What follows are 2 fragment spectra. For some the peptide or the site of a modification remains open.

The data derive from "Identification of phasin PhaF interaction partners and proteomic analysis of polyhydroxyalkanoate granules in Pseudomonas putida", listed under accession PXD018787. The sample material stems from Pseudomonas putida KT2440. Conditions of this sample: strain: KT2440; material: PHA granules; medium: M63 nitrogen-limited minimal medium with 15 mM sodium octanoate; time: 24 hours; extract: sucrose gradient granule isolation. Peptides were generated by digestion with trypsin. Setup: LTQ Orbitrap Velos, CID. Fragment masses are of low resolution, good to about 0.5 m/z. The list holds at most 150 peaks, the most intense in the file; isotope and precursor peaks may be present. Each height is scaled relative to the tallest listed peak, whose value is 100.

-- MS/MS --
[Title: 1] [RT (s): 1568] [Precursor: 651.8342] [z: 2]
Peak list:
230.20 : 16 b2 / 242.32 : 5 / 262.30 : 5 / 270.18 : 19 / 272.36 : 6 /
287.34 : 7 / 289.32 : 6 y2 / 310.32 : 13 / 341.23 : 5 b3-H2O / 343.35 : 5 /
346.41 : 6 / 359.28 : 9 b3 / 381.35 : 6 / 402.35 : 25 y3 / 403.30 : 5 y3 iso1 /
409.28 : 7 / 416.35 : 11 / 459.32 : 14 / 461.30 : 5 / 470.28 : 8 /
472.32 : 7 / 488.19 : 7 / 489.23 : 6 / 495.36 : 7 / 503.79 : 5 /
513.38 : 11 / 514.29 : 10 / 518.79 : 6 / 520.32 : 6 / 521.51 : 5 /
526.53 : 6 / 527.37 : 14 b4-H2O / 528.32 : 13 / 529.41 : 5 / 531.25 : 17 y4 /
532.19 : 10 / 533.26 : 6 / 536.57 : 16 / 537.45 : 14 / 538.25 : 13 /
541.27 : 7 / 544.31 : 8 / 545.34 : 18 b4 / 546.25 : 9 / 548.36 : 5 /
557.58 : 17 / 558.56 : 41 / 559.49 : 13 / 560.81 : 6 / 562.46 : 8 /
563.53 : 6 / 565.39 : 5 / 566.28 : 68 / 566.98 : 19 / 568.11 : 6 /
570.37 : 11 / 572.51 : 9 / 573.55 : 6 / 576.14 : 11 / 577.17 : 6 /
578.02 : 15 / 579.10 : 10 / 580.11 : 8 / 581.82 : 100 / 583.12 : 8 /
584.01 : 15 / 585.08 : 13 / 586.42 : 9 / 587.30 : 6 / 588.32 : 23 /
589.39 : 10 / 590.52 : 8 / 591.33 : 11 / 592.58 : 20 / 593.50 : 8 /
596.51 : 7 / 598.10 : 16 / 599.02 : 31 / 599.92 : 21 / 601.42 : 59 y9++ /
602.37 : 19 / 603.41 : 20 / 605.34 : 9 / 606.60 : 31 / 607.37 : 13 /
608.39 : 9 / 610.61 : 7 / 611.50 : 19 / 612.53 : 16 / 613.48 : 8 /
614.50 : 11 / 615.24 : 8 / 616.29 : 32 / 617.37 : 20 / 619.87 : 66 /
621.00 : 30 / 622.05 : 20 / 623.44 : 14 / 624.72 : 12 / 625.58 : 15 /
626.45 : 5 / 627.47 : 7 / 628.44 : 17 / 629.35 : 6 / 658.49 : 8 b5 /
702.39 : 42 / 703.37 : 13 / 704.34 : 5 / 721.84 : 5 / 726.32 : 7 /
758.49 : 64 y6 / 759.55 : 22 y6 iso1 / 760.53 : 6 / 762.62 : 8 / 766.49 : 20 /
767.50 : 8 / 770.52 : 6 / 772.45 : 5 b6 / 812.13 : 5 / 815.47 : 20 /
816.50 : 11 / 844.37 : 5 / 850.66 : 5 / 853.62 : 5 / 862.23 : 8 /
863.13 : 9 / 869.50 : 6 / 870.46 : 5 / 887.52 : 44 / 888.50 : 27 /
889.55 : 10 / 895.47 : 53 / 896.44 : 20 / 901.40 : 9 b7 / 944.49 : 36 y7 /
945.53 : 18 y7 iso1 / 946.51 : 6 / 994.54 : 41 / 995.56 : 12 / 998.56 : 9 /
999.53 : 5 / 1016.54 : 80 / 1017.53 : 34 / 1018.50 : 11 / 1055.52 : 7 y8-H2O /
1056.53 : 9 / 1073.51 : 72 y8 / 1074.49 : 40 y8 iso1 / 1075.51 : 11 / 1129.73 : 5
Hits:
#1 TKEE[+57.0215]INELNR - 0.35
#2 TKE[+57.0215]EINELNR - 0.25
#3 TKEEINE[+57.0215]LNR - 0.05
Same sequence; the site is what is uncertain.

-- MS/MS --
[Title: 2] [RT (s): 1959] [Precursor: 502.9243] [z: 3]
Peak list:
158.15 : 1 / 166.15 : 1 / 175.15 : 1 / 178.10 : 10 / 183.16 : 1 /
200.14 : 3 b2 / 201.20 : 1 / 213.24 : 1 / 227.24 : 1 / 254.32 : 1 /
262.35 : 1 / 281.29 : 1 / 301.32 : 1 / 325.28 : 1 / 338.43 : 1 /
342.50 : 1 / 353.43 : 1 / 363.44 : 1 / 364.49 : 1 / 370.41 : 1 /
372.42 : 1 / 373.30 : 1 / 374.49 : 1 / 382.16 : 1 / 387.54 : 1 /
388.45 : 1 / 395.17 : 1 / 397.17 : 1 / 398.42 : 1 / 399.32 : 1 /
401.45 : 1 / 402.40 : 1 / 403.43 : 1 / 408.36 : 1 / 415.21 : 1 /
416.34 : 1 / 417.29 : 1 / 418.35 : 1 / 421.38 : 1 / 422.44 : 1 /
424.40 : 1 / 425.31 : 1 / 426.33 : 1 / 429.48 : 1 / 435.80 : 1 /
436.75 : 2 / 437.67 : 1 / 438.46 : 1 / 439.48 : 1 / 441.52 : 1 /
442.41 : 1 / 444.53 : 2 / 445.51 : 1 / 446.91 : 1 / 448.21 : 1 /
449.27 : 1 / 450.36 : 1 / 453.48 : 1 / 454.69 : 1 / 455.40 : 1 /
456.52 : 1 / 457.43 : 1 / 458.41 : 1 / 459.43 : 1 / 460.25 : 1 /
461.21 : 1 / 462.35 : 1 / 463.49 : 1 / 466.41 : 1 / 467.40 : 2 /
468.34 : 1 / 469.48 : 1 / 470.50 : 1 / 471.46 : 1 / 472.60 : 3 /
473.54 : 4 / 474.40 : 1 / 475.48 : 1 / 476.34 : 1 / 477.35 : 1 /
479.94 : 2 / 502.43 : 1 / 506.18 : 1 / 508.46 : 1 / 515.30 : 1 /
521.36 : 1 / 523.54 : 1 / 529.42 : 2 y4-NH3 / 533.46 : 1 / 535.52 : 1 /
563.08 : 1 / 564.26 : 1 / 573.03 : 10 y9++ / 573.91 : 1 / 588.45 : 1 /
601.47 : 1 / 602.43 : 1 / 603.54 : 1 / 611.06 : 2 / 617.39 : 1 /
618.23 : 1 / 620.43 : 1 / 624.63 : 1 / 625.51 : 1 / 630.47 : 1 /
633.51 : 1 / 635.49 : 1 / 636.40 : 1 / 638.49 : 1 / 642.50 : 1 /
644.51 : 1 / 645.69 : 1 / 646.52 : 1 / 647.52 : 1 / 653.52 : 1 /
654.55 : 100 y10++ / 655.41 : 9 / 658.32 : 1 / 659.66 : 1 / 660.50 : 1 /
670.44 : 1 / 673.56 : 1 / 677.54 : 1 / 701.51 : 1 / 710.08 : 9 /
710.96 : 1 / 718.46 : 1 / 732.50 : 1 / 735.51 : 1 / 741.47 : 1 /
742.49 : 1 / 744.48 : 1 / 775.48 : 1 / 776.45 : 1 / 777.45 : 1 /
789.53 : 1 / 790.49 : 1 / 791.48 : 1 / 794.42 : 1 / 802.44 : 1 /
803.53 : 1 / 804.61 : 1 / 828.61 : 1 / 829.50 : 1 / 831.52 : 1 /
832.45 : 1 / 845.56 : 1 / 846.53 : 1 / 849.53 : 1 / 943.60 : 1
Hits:
#1 AQYEALVE[+57.0215]TNRR - 0.60
#2 AQYE[+57.0215]ALVETNRR - 0.10
Same sequence; the site is what is uncertain.